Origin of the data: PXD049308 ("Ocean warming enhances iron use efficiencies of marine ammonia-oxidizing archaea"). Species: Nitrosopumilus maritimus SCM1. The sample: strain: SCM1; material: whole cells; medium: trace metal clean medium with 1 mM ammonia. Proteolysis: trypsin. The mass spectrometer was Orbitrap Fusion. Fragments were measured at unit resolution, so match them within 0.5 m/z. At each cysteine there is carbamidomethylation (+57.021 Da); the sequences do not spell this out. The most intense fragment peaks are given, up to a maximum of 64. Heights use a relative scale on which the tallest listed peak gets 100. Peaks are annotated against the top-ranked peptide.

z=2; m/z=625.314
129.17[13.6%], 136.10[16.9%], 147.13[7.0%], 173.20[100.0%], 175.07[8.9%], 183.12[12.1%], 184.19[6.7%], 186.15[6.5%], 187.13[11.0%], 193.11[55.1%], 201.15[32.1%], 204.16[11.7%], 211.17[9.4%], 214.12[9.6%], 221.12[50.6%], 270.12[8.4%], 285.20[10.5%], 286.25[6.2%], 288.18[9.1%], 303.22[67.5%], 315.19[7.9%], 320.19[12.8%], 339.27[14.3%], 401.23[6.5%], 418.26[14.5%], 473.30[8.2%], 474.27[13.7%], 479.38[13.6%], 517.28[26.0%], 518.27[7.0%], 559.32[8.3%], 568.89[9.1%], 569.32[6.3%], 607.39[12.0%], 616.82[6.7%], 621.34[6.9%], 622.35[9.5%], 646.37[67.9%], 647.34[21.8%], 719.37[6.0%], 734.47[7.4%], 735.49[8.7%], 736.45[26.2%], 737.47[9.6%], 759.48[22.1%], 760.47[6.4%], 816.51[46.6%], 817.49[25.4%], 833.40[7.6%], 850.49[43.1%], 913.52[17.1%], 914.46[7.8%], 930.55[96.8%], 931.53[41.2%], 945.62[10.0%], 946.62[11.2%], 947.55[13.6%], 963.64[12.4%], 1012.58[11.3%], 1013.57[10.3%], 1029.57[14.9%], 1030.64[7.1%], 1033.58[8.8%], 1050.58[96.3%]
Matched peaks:
175.07 y1 +R
303.22 y2 +Q
418.26 y3 +D
517.28 y4 +V
646.37 y5 +E
759.48 y6 +I
816.51 y7 +G
930.55 y8 +N
1029.57 y9 +V
221.12 b2 +GY
320.19 b3 +V
947.55 b9
285.20 y2-H2O
401.23 y3-NH3
913.52 y8-NH3
1012.58 y9-NH3
473.30 b5-H2O
474.27 b5-NH3
193.11 a2
136.10 imm. Y
518.27 y4 isotope
647.34 y5 isotope
760.47 y6 isotope
817.49 y7 isotope
914.46 y8-NH3 isotope
931.53 y8 isotope
1030.64 y9 isotope
Potential peptides:
- GYVNGIEVDQR - 0.99
Formula: C53H84N16O19; Share of listed intensity explained: 54%; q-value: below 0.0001; Source protein: Peptidase (Nmar_1648, A9A1M9); Location: 278-288; Species: Nitrosopumilus maritimus; Neutral mass: 1248.613 Da; Residues whose order the peaks leave open: G1-Y2